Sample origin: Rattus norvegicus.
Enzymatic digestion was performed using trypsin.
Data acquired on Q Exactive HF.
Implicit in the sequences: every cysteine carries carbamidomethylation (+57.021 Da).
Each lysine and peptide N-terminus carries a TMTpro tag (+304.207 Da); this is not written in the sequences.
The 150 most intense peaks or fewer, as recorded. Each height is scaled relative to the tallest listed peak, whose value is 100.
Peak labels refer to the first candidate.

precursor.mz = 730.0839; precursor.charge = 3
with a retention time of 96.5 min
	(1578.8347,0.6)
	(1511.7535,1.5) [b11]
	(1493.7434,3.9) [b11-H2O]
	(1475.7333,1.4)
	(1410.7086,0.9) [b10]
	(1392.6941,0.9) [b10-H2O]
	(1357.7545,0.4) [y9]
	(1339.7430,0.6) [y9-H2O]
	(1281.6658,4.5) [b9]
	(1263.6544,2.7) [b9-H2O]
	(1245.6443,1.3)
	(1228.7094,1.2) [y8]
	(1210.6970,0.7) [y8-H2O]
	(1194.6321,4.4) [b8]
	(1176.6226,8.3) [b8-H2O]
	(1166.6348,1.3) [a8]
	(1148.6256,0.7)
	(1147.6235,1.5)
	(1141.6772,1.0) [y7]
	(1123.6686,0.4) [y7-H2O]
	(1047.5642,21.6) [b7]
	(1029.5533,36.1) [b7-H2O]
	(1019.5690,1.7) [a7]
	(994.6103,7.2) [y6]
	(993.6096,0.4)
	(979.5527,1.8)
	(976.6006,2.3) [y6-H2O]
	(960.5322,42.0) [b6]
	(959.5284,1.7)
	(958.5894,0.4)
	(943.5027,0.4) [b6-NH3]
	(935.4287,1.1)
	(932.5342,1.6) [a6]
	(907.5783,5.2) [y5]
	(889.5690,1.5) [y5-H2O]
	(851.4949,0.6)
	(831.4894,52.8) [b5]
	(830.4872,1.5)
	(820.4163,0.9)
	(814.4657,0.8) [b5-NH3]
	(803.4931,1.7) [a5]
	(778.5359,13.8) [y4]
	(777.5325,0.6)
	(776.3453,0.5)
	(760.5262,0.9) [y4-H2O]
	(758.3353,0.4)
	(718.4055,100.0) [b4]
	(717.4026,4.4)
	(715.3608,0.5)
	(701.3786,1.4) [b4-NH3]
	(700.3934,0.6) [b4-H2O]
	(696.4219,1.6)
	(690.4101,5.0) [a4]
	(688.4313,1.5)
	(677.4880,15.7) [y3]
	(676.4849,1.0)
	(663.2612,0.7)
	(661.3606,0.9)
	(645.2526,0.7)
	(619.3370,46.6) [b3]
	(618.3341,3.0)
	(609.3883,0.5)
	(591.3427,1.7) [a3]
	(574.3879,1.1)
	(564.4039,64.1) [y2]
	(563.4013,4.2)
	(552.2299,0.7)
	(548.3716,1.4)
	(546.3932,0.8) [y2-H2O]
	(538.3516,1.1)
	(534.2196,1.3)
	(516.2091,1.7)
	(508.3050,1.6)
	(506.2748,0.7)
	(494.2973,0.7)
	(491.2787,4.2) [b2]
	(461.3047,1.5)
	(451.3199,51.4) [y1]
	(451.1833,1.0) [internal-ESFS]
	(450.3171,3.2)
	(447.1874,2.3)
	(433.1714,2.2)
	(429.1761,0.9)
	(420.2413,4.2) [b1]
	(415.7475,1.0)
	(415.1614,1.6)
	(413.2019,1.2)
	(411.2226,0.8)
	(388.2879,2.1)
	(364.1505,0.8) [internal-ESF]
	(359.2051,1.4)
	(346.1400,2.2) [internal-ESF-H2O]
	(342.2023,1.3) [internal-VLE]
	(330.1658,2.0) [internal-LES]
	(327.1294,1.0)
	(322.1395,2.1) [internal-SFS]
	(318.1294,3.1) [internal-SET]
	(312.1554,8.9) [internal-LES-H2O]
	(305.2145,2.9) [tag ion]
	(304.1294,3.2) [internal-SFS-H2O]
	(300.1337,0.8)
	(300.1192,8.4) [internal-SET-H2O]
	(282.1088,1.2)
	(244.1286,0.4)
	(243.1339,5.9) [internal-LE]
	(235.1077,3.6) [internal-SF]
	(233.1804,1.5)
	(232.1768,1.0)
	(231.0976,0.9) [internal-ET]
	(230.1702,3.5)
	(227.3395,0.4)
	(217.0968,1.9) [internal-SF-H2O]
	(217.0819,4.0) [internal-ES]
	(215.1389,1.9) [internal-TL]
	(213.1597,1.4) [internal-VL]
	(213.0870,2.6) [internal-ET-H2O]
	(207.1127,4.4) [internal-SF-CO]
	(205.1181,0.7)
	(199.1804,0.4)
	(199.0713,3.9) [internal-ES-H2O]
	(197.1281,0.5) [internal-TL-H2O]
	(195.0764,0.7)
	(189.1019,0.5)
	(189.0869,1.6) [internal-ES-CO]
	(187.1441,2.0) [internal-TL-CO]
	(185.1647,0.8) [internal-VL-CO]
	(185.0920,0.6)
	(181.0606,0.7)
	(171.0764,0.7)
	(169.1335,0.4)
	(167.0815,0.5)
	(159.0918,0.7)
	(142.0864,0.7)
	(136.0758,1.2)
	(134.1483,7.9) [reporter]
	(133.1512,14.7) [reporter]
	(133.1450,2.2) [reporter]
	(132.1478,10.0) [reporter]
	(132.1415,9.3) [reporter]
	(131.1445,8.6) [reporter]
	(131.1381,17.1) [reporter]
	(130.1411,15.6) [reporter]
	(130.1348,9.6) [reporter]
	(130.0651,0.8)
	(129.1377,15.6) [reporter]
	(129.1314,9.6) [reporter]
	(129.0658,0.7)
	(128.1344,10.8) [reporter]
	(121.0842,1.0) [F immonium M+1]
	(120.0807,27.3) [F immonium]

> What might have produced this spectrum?
DAQVLESFSETLLK - 99%

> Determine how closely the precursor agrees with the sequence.
The calculated value is m/z 730.0834, and the resulting error is +0.7 ppm.